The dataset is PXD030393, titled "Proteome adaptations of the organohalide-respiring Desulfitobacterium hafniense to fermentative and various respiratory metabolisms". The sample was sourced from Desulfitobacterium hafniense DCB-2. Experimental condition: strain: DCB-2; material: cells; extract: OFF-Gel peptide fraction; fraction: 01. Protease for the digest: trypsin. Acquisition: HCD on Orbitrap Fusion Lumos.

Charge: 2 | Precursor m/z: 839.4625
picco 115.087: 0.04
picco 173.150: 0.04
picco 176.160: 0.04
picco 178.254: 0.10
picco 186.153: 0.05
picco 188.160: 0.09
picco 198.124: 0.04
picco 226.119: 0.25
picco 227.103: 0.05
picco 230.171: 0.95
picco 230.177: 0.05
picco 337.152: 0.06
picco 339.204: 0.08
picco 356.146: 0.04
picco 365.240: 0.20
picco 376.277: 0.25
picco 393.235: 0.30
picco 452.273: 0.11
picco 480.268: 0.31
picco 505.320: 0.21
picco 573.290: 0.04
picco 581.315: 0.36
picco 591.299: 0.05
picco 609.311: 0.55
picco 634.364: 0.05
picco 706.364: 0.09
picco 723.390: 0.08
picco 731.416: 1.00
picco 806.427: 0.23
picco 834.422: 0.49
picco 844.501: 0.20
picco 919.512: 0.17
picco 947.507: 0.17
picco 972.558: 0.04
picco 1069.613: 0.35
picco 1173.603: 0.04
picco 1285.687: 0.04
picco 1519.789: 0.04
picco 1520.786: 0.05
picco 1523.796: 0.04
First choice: [TMT6plex]-YSEPQLPEEK[TMT6plex]
Confidence: firm
Modified residues: a TMT 6/10/11-plex tag on the N-terminus and a TMT 6/10/11-plex tag on K10
Molecular formula: C70[13C]8H122N14[15N]2O24
Theoretical neutral mass: 1676.9027 Da
Precursor error: +4.6 ppm
Bond coverage: 9 of 9
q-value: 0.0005
Taxon: Desulfitobacterium hafniense
Observed mass: 1676.910 Da
Termini: one end was not made by the enzyme
Order taken from the database: none
What each peak is: 198.124: int(PQ-CO), 226.119: int(PQ), 227.103: int(EP), 230.171: intact tag, 339.204: int(PQL), 356.146: int(PEE), 365.240: a1, 376.277: y1, 393.235: b1, 452.273: a2, 480.268: b2, 505.320: y2, 581.315: a3, 591.299: b3-H2O, 609.311: b3, 634.364: y3, 706.364: b4, 731.416: y4, 806.427: a5, 834.422: b5, 844.501: y5, 919.512: a6, 947.507: b6, 972.558: y6, 1069.613: y7, 1173.603: b8, 1285.687: y9